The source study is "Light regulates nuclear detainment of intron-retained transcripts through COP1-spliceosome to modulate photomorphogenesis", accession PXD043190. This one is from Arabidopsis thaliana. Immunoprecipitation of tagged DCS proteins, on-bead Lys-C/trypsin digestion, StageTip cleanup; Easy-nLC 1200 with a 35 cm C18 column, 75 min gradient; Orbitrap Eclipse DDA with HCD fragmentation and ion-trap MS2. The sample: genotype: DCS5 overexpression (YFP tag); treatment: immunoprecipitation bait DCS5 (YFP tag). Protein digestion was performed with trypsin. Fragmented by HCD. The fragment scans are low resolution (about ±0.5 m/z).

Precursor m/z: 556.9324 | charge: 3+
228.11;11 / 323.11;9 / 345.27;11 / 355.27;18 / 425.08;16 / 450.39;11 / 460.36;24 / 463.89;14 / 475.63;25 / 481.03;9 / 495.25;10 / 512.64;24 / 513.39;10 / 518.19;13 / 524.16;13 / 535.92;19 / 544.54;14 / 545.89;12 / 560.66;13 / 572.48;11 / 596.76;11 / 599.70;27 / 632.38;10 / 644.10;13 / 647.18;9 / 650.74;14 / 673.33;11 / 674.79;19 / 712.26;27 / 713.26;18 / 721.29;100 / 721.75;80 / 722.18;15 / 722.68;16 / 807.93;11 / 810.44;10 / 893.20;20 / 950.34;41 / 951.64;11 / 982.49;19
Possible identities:
1) VKPEQHGGGFGDNGGGR (90%)
PTMs: none
Calculated monoisotopic mass: 1667.7764 Da
Precursor mass error: -0.6 ppm
Bond coverage: 7 of 16
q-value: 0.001
Residues the ladder does not order: P3-Q5, G8-F10, G11-D12, N13-R17
Annotation:
mz,ion
460.36,y5
632.38,y7
893.20,y10
950.34,y11
475.63,y11++
544.54,y12++
721.29,y15++
524.16,y16+++
228.11,b2